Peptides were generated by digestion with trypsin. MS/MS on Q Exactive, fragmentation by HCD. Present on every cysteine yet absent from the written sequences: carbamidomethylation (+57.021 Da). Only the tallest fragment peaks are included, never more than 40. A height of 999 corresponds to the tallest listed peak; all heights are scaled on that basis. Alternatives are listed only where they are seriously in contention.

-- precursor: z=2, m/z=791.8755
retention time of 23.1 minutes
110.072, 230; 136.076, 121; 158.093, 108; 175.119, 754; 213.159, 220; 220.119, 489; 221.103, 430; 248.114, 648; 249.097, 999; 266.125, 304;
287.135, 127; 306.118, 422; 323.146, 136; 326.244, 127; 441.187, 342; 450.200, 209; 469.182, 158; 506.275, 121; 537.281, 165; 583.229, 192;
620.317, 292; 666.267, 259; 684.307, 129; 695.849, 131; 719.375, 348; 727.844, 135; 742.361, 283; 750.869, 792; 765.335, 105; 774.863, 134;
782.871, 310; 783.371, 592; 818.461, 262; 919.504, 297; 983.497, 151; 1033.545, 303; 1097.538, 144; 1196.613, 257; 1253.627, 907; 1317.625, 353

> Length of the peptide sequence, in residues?
Residue count: 14.

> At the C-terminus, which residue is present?
R = arginine.

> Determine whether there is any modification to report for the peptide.
Yes: oxidation on M9.

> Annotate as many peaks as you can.
y1 at 175.119; y5 at 537.281; y6 at 684.307; y7 at 783.371; y9 at 983.497; y10 at 1097.538; y12 at 1317.625; y13^2 at 727.844; b2 at 266.125; b3 at 323.146; y1-NH3 at 158.093; y6-CH4SO at 620.317; y9-CH4SO at 919.504; y10-CH4SO at 1033.545; y12-CH4SO at 1253.627; y13-CH4SO^2 at 695.849; b2-H2O at 248.114; b2-NH3 at 249.097; b3-NH3 at 306.118; b4-NH3 at 469.182; b5-NH3 at 583.229; precursor-H2O^2 at 782.871; imm(H) at 110.072; imm(Y) at 136.076

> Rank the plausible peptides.
1) QHGYNTVVM[Oxidation]GASFR - secure, 99%

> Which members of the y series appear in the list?
y1, y5, y6, y7, y9, y10, y12 and y13.

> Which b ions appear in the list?
b2 and b3.

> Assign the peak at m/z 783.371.
m/z 783.371 is due to y7, that is, the last 7 residues (VMGASFR), charge 1+.

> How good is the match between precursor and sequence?
Calculation gives m/z 791.8752, hence an error of +0.4 ppm.